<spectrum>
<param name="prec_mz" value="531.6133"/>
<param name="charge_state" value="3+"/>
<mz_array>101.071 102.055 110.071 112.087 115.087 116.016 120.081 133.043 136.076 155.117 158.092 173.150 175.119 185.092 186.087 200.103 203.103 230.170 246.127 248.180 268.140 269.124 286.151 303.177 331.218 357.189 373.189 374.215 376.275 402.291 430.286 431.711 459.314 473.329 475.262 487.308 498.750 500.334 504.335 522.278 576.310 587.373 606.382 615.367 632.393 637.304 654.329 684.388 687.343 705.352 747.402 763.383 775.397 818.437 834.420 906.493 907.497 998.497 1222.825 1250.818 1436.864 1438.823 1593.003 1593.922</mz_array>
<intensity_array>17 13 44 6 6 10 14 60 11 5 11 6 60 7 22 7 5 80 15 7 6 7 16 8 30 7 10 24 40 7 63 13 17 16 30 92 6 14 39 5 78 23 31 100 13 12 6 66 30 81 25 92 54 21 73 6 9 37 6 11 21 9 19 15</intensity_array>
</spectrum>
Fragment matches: 101.071 (imm. Q), 102.055 (imm. E), 112.087 (imm. R-NH3), 133.043 (imm. C(cam)), 158.092 (y1-NH3), 175.119 (y1), 185.092 (internal TT-H2O), 186.087 (internal GQ), 200.103 (internal AQ), 203.103 (internal TT), 230.170 (tag ion), 286.151 (y2-NH3), 303.177 (y2), 331.218 (b1), 357.189 (y3-NH3), 374.215 (y3), 402.291 (a2), 430.286 (b2), 459.314 (a3), 475.262 (y4), 487.308 (b3), 576.310 (y5), 587.373 (a4), 615.367 (b4), 687.343 (y6-H2O), 705.352 (y6), 747.402 (a5), 775.397 (b5), 818.437 (y7)
Candidates, best first:
1) (+229.16)-TVGQC(+57.02)LETTAQR (prob. 0.99)
Modifications: a TMT 6/10/11-plex tag on the N-terminus and carbamidomethylation on C5 | Monoisotopic mass: 1591.8191 Da | Precursor error: -0.6 ppm | Matched intensity: 59% | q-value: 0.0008 | Protein match: Medium-chain acyl-CoA ligase ACSF2, mitochondrial (ACSF2, Q96CM8) | Protein positions: 73-84 | Species: Homo sapiens | Stretches of unproven order: none

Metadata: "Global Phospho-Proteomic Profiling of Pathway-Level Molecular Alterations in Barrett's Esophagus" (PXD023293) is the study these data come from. The specimen is from Homo sapiens. Recorded for this sample: material: esophageal biopsy; multiplexed: Barrett's esophagus, paired adjacent normal and non-Barrett's control biopsies. The protease used was trypsin. The experiment used Q Exactive HF-X as its mass spectrometer. The software merged each recognised isotope cluster into one peak at charge 1.